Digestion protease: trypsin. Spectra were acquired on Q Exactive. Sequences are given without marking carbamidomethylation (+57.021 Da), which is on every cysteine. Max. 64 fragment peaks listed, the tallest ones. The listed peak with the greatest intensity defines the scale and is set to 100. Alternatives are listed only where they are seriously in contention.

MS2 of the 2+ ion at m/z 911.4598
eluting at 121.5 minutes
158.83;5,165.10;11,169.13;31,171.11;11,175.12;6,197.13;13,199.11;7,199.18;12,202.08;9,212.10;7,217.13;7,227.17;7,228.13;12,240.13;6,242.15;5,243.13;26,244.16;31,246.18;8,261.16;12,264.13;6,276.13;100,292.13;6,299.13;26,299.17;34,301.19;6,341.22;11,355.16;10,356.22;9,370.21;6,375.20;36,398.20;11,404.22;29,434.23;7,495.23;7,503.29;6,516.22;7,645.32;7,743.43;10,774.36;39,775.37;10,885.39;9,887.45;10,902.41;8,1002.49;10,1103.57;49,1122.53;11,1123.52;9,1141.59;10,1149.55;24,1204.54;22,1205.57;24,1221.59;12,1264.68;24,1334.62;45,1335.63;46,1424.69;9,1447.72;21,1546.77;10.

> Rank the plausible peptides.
{"FQVLGQFDLPSADASAR": 0.99}

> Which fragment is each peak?
175.12 y1 | 276.13 b2 | 299.17 int(LGQ) | 341.22 int(QVL) | 375.20 b3 | 404.22 y4 | 774.36 y8 | 887.45 y9 | 1002.49 y10 | 1149.55 y11 | 1334.62 y13 | 1335.63 y13 isotope | 1447.72 y14 | 1546.77 y15